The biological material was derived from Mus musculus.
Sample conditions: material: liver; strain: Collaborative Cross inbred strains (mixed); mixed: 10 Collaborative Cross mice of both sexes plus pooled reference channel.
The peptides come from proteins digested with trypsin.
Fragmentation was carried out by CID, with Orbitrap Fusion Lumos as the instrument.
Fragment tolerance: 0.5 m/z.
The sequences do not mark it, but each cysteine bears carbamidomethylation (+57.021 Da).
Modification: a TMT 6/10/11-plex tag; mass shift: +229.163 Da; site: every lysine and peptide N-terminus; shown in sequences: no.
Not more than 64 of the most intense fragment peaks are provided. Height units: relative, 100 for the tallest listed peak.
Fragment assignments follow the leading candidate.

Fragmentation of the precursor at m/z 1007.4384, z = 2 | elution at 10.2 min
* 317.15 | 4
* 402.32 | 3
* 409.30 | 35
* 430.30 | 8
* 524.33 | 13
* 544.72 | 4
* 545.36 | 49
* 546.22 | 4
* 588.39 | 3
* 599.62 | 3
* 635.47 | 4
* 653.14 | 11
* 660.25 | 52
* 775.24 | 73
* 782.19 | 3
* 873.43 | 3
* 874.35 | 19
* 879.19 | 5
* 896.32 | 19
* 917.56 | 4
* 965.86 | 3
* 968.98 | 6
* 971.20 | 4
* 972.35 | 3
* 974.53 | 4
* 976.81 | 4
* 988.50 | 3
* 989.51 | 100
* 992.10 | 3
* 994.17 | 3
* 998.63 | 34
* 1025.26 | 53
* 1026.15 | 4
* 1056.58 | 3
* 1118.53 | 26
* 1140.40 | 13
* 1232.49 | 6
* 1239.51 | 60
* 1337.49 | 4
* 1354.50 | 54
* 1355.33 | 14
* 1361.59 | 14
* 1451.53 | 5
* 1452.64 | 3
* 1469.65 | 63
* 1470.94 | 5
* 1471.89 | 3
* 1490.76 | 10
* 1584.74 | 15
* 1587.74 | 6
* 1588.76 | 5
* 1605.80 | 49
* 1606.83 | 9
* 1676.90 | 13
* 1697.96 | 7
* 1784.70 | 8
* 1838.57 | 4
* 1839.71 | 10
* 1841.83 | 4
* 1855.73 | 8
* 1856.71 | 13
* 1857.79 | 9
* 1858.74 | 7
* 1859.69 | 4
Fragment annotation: 409.30 y3 +AYR, 524.33 y4 +D, 653.14 y5 +E, 782.19 y6 +E, 896.32 y7 +N, 1025.26 y8 +E, 1140.40 y9 +D, 1239.51 y10 +V, 1354.50 y11 +D, 1469.65 y12 +D, 1584.74 y13 +D, 317.15 b1 +S, 430.30 b2 +I, 545.36 b3 +D, 660.25 b4 +D, 775.24 b5 +D, 874.35 b6 +V, 989.51 b7 +D, 1118.53 b8 +E, 1232.49 b9 +N, 1361.59 b10 +E, 1490.76 b11 +E, 1605.80 b12 +D, 1676.90 b13 +A, 1839.71 b14 +Y, 1337.49 y11-17, 1451.53 y12-18, 1587.74 b12-18, 402.32 a2, 998.63 prec-18^2, 546.22 b3+i, 1026.15 y8+i, 1355.33 y11+i, 1606.83 b12+i
Call: SIDDDVDENEEDAYR, probability 0.99
Chemical formula: C79[13C]4H125N20[15N]O37 | Monoisotopic mass: 2012.8650 Da | Precursor mass error: -1.4 ppm | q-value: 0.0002 | From protein: Sorting nexin-29 (Snx29, Q9D3S3) | Species: Mus musculus | Observed mass: 2012.862 Da | Residues whose order the peaks leave open: none